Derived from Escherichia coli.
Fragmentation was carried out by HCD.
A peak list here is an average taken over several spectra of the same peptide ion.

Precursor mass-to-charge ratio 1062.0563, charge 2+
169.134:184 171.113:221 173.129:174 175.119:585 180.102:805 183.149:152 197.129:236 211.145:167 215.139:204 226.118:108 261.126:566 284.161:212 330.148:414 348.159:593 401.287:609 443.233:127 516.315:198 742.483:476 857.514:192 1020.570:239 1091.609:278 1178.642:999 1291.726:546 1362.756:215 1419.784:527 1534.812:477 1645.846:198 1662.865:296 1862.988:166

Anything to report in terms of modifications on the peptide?
Yes. What should be reported: oxidation on M2.

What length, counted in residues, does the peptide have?
19 residues.

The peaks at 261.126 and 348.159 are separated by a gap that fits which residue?
Between the peaks lies a gap of 87.033, matching serine (S), for which the residue mass is 87.032.

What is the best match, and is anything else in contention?
1) LM[+15.9949]SLQDGAISAYDLLDLLR [0.99]

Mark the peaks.
* 175.119 = y1
* 401.287 = y3
* 516.315 = y4
* 742.483 = y6
* 857.514 = y7
* 1020.570 = y8
* 1091.609 = y9
* 1178.642 = y10
* 1291.726 = y11
* 1362.756 = y12
* 1419.784 = y13
* 1534.812 = y14
* 1662.865 = y15
* 1862.988 = y17
* 261.126 = b2
* 348.159 = b3
* 1645.846 = y15-NH3
* 197.129 = b2-CH4SO
* 284.161 = b3-CH4SO
* 330.148 = b3-H2O
* 443.233 = b4-H2O

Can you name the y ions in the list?
y1, y3, y4, y6, y7, y8, y9, y10, y11, y12, y13, y14, y15 and y17.

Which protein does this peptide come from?
Zinc uptake regulation protein (zur, P0AC51), residues 34 to 52.

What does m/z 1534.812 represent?
m/z 1534.812: y14, the last 14 residues (DGAISAYDLLDLLR), charge 1+.

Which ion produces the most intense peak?
m/z 1178.642 = y10; the last 10 residues (SAYDLLDLLR), charge 1+.